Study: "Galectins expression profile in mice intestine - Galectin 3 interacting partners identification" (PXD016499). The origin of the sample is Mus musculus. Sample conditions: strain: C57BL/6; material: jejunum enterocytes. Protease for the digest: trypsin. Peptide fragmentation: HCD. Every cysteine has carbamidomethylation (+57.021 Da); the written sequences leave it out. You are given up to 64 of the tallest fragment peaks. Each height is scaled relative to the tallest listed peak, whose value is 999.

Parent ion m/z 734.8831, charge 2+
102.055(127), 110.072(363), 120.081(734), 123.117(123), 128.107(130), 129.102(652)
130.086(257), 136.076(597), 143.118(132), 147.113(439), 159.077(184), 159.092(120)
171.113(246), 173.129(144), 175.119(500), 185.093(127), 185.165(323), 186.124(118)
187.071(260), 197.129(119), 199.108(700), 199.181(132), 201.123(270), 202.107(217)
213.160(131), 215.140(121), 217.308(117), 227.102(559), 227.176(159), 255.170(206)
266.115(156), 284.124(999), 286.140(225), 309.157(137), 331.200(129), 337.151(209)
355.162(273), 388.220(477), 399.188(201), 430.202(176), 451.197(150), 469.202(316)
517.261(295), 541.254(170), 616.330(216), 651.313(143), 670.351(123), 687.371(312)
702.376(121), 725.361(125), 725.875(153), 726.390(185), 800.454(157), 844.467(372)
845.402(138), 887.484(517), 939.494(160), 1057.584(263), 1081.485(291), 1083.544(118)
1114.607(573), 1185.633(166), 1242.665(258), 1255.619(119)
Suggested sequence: [Delta:H(2)C(2)]-EAGAGGLSIAVEGPSK - probable, 85%; else other - unlikely, 15%
Cleavages seen: 13 of 15 | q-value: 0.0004
Ions assigned: immonium E = 102.06; y1-H2O = 129.10; y1-NH3 = 130.09; internal-GL-CO = 143.12; y1 = 147.11; internal-EG-CO = 159.08; internal-GL = 171.11; internal-LS-CO = 173.13; internal-PS = 185.09; internal-EG = 187.07; a2 = 199.11; internal-LS = 201.12; b2 = 227.10; b3-H2O = 266.12; b3 = 284.12; internal-VEG = 286.14; y3 = 331.20; b4-H2O = 337.15; b4 = 355.16; y4 = 388.22; b6-H2O = 451.20; b6 = 469.20; y5 = 517.26; y6 = 616.33; b8-H2O = 651.31; y7-NH3 = 670.35; y7 = 687.37; p-H2O^2 = 725.88; y8 = 800.45; y9 = 887.48; y11 = 1057.58; y12 = 1114.61; y13 = 1185.63; y14 = 1242.67